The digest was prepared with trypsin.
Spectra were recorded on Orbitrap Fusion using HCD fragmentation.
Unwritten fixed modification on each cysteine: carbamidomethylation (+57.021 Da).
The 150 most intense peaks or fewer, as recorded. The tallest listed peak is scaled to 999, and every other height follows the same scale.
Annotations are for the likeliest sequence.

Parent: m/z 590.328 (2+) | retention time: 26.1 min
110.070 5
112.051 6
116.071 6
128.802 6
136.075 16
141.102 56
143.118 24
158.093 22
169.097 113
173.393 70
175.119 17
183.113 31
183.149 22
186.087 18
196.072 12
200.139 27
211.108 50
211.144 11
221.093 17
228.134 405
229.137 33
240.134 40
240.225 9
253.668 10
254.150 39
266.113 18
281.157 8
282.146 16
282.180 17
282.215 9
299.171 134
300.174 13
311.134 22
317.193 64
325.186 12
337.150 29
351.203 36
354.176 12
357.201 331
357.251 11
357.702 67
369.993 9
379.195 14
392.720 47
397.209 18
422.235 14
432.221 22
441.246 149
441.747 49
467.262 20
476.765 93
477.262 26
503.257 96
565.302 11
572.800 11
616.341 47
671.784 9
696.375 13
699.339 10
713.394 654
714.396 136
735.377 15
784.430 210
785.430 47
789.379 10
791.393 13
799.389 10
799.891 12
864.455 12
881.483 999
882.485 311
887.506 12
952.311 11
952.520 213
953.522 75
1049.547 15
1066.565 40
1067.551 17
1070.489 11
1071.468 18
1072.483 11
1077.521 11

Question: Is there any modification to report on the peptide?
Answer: Modifications to report: none.

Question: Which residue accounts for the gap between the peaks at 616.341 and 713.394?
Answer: The separation is 97.053, consistent with proline (P) at residue mass 97.053.

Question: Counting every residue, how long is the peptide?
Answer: It contains 12 residues.

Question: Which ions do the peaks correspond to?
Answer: {"175.119": "y1", "317.193": "y3", "432.221": "y4", "503.257": "y5", "616.341": "y6", "713.394": "y7", "357.201": "y7++", "784.430": "y8", "392.720": "y8++", "881.483": "y9", "441.246": "y9++", "952.520": "y10", "476.765": "y10++", "1066.565": "y11", "228.134": "b2", "299.171": "b3", "467.262": "b5", "158.093": "y1-NH3", "696.375": "y7-NH3", "864.455": "y9-NH3", "1049.547": "y11-NH3", "211.108": "b2-NH3", "281.157": "b3-H2O", "282.146": "b3-NH3", "379.195": "b4-NH3", "200.139": "a2", "141.102": "int(AP-CO)", "169.097": "int(AP)", "183.149": "int(PI-CO)", "186.087": "int(NA)", "211.144": "int(PI)", "240.134": "int(APA)", "282.180": "int(API)", "354.176": "int(NAPA)", "397.209": "int(PIAD)", "565.302": "int(PAPIAD)", "229.137": "b2 13C", "300.174": "b3 13C", "357.702": "y7++ 13C", "441.747": "y9++ 13C", "477.262": "y10++ 13C", "714.396": "y7 13C", "785.430": "y8 13C", "882.485": "y9 13C", "953.522": "y10 13C"}

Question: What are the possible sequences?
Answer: LNAPAPIADAAR (0.99)

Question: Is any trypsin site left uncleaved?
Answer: None.

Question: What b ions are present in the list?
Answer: b2, b3 and b5.

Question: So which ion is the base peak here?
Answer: Peak at m/z 881.483, assigned y9: the last 9 residues (PAPIADAAR), charge 1+.

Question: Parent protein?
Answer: Uncharacterized protein (FEAC_09070, A0A0D8FVZ7), residues 83 to 94.